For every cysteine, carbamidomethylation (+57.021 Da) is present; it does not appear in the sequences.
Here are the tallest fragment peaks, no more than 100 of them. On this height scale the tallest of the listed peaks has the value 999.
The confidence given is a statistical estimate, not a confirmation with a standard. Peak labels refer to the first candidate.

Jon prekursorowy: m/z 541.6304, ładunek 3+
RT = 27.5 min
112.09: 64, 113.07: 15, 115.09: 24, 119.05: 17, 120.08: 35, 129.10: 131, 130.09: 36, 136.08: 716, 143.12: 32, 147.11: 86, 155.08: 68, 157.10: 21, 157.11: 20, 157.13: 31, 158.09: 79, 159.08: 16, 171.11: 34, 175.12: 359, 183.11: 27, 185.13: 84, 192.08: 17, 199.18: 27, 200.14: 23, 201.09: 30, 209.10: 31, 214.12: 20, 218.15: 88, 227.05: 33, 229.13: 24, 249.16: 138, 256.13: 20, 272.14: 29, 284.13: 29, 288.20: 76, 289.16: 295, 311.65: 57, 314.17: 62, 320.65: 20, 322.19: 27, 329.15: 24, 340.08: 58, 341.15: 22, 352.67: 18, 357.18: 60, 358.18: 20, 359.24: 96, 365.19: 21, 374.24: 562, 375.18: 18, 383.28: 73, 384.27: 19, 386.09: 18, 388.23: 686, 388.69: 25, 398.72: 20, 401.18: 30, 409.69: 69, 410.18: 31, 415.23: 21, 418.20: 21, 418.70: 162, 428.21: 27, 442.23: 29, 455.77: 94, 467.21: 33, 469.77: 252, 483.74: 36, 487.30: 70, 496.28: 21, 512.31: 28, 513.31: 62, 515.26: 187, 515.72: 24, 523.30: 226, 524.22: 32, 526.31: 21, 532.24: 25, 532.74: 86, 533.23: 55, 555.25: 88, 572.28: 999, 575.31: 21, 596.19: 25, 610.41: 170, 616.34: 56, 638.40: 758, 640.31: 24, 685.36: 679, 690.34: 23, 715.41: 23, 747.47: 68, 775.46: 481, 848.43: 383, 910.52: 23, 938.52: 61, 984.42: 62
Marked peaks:
112.09  imm R-NH3
136.08  imm Y
143.12  internal-IG-CO
155.08  internal-GP
157.11  y1-H2O
158.09  y1-NH3
159.08  internal-SA
171.11  internal-IG
175.12  y1
199.18  a2
209.10  internal-AH
256.13  internal-PSA
272.14  y2-NH3
284.13  internal-GPE
289.16  y2
341.15  internal-PEN
383.28  b3
388.23  b7++
401.18  y3-NH3
418.20  y3
469.77  b8++
515.26  y4
526.31  b9++
555.25  y5-NH3
572.28  y5
610.41  a6
638.40  b6
685.36  y6
690.34  y12-NH3++
747.47  a7
775.46  b7
848.43  y7
910.52  a8
938.52  b8
Plausible peptides: {"IIRPSAHYIGPENR": "99%"}
Modified residues: none; Elemental formula: C72H115N23O20; Share of listed intensity explained: 67%; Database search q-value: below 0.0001; Taxon: Paracoccus denitrificans; Observed mass: 1621.869 Da

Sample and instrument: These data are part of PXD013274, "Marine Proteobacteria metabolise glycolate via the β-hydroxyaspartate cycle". Taxon: Paracoccus denitrificans PD1222. The sample: strain: PD1222; material: cells; time: mid-exponential phase; extract: SDS lysate, tryptic peptides (SP3). Protease used: trypsin. These spectra were measured on Q Exactive.